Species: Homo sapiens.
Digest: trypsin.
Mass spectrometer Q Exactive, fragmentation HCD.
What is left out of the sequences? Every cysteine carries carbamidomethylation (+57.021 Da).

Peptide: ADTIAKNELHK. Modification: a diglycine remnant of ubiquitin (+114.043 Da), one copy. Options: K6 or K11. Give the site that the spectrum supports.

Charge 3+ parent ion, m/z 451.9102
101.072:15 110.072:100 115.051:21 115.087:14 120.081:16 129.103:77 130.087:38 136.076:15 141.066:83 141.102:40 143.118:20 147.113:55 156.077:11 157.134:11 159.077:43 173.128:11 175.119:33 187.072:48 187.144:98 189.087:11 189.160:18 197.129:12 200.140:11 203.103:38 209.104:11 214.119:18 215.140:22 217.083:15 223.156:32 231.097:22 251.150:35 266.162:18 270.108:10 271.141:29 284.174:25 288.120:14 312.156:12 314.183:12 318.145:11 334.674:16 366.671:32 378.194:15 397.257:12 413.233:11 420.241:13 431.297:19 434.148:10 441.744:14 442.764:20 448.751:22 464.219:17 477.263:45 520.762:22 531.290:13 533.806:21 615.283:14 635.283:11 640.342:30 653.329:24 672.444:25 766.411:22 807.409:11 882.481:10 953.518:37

On the basis of y1 at 147.113, y2 at 284.174 and y3 at 397.257, the site that fits is K6, not K11. The site of modification is K6; the peptide is ADTIAK[GG]NELHK.

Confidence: 99%
Matched peaks:
mz,ion
110.07,immonium H
129.10,y1-18
147.11,y1
187.07,b2
477.26,y7^2
159.08,a2
130.09,y1-17
953.52,y7
640.34,y5
284.17,y2
533.81,y8^2
266.16,y2-18
441.74,y6^2
288.12,b3
397.26,y3
270.11,b3-18
882.48,y6